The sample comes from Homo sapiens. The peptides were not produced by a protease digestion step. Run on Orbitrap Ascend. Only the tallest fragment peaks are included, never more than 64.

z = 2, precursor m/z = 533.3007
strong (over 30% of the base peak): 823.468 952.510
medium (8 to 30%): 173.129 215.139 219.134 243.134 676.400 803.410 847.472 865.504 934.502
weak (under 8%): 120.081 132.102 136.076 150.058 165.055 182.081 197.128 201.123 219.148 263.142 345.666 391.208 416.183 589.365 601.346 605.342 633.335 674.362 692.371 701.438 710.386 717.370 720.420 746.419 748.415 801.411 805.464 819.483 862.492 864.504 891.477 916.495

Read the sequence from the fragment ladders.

Given a precursor m/z of 533.3007 and a charge of 2+, the neutral mass equals 1064.587 Da.

The y series goes from the C-terminus, and its starting value is water plus a proton (19.018):
y1 132.102: +113.084 = L/I
y2 219.134: +87.032 = S
y(n) 589.365: +370.231 = an unassigned stretch
y(n) 676.400: +87.035 = S
y(n) 823.468: +147.068 = F
y(n) 952.510: +129.042 = E
Subtract the last y ion from the whole peptide (MH+): 113.08 = L/I

Starting from a proton (1.007), the b series reads from the N-terminus:
b2 243.134: +242.127 = a gap that could be E + L/I, or K + N
b(n) 633.335: +390.201 = an unassigned stretch
b(n) 746.419: +113.084 = L/I
b(n) 847.472: +101.053 = T
b(n) 934.502: +87.030 = S
Subtract the last b ion from the whole peptide (MH+, less water): 113.08 = L/I

From b 633.335, y 589.365 and the neutral mass: 156.10 = R

The matched peptide reads IEFSRLTSL and has a calculated mass of 1064.587 Da. The masses do not tell L from I, so that choice is not read from the ladders.

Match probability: 0.99
Annotation:
* 120.081 = imm(F)
* 132.102 = y1
* 201.123 = y2-H2O
* 215.139 = a2
* 219.134 = y2
* 243.134 = b2
* 391.208 = int. FSR
* 589.365 = y5
* 605.342 = a5
* 633.335 = b5
* 676.400 = y6
* 746.419 = b6
* 805.464 = y7-H2O
* 823.468 = y7
* 847.472 = b7
* 916.495 = b8-H2O
* 934.502 = b8
* 952.510 = y8